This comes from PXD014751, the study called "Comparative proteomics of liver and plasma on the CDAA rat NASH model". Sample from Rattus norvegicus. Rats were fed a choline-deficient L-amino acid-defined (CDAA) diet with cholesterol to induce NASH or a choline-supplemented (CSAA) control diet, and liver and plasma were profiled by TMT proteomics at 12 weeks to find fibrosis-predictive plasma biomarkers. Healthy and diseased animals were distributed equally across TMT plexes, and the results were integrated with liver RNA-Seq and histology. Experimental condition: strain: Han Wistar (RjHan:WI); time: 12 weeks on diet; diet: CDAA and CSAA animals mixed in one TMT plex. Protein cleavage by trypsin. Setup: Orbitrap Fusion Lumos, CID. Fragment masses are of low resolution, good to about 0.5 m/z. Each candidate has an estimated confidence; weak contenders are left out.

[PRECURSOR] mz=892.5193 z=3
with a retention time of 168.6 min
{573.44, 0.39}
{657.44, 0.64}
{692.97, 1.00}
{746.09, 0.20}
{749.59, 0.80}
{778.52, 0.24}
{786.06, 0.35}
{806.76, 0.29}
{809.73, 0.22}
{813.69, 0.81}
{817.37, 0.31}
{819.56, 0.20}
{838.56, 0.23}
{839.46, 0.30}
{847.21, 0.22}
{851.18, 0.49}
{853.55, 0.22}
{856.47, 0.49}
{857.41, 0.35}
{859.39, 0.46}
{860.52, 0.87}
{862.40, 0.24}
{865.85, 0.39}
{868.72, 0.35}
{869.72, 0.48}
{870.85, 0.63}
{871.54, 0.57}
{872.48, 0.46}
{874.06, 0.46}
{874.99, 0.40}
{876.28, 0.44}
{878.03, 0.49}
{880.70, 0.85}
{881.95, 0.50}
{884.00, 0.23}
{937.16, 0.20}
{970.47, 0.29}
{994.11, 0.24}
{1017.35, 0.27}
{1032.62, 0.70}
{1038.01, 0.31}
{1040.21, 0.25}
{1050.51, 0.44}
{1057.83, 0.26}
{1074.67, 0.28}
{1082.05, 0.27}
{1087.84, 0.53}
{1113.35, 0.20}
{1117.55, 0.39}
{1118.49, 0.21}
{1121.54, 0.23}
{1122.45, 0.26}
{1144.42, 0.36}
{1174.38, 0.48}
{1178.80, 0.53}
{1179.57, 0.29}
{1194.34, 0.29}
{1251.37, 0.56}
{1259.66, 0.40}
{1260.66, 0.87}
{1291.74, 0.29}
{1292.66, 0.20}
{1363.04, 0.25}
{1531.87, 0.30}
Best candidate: (+229.16)-VISTSK(+229.16)APAAIGAYSQAVLVDR
Estimated probability: 0.99
Alternative assignments: n/a
Mods: a TMT 6/10/11-plex tag on the N-terminus and a TMT 6/10/11-plex tag on K6 | Molecular formula: C114[13C]8H205N29[15N]2O35 | Intensity explained: 32% | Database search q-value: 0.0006 | Neutral mass: 2674.536 Da | Order not fixed by the main ion series: S3-K6, P8-A9, Y14-A17, V20-D21
Peaks accounted for: b7++ (573.44); b9++ (657.44); b10++ (692.97); b11++ (749.59); b13++ (813.69); b17++ (1038.01); y9 (1050.51); b6 (1074.67); b18++ (1087.84); y20++ (1117.55); y10 (1121.54); b19++ (1144.42); y21++ (1174.38); y11 (1178.80); b21++ (1251.37); y12 (1291.74); y12 iso1 (1292.66)